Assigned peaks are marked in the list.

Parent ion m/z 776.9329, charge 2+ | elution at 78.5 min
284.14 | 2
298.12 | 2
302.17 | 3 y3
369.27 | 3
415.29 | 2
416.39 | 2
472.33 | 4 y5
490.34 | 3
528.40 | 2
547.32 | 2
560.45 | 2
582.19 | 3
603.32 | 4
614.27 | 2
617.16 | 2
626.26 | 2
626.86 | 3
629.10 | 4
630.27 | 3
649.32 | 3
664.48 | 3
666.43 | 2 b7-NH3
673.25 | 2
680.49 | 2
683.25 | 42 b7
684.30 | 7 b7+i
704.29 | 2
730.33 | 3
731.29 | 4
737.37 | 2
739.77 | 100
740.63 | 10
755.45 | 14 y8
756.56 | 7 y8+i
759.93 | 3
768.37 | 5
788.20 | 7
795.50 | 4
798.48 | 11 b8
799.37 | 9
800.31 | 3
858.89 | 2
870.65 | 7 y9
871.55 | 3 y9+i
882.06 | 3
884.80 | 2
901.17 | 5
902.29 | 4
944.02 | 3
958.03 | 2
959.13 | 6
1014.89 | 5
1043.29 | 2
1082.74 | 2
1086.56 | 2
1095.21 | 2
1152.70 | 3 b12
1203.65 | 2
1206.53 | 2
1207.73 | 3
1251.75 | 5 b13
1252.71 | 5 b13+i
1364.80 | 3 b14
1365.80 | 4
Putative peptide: QAALDLADPSVAVLIG (good)
Modifications: none | Molecular formula: C69H117N17O23 | Monoisotopic mass: 1551.8508 Da | Mass error: +0.3 ppm | Backbone bonds with an ion: 6 of 15 | Neutral mass: 1551.851 Da | Residues whose order the peaks leave open: Q1-A7, P9-V11, I15-G16

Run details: The sample derives from Cutibacterium granulosum DSM 20700. The digest was prepared with trypsin. Mass spectrometer: Orbitrap Fusion Lumos. Fragmentation method: CID. Low-resolution MS/MS; allow 0.5 m/z on fragment masses.